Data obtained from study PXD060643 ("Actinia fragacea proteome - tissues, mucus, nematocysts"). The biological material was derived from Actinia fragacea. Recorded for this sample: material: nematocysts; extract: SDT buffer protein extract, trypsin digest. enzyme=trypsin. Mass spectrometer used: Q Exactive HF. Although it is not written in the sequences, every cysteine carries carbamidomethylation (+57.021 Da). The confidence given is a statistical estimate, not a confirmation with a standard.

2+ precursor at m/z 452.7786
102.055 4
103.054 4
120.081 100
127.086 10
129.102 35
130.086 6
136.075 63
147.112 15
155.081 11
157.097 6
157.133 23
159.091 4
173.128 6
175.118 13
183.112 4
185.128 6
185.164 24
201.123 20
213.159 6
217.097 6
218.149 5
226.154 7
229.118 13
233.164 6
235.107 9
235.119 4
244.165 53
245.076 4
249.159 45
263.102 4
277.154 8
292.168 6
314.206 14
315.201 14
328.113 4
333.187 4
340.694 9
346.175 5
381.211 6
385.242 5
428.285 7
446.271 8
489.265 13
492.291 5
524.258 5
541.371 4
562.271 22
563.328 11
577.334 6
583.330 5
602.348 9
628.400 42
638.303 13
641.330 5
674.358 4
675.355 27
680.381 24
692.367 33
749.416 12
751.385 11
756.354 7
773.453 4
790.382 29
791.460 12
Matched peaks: y1+ +K (147.112) | y4+ +APL (428.285) | y5+ +I (541.371) | b2+ +TV (201.123) | y1-H2O+ (129.102) | y1-NH3+ (130.086) | b2-H2O+ (183.112) | b3-H2O+ (346.175) | a2+ (173.128) | imm Y (136.075)
Peptide candidates:
- TVYIAPLK (80%)
- TVYIALPK (10%)